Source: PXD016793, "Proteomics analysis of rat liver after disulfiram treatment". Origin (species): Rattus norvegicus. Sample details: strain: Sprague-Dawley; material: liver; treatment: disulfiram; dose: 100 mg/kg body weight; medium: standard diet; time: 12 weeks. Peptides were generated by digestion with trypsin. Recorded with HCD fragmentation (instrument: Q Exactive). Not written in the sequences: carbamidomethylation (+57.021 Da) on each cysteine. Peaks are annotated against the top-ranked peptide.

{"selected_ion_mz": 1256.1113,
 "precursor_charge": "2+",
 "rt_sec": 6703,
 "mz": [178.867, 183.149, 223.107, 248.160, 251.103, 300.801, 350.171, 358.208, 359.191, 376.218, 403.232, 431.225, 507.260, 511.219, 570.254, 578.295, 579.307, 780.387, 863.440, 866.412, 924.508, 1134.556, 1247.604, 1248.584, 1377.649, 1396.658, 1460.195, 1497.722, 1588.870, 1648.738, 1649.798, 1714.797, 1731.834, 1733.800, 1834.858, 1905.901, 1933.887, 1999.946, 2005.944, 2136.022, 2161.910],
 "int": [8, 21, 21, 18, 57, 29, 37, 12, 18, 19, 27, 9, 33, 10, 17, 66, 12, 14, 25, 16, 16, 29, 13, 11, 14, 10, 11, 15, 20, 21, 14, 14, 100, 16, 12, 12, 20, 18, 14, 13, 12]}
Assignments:
223.107	a2
248.160	y2
251.103	b2
350.171	b3
358.208	y3-H2O
359.191	y3-NH3
376.218	y3
431.225	int. YGPI
507.260	y4
570.254	b5
578.295	y5
780.387	b7
863.440	y7
866.412	y14^2
1134.556	y9
1247.604	parent-NH3^2
1377.649	b12
1396.658	y11
1497.722	y12
1714.797	y14-NH3
1731.834	y14
1834.858	b15
1933.887	b16
2136.022	b18
Candidate: SYVYGPIPHTFDRDWVAMQTK [confident]
Mods: none
Elemental formula: C116H167N29O32S
Calculated mass: 2510.2053 Da
Error: +1.1 ppm
Residues the ladder does not order: S1-Y2, Y4-G5, P6-I7, P8-H9, F11-D12, R13-D14, T20-K21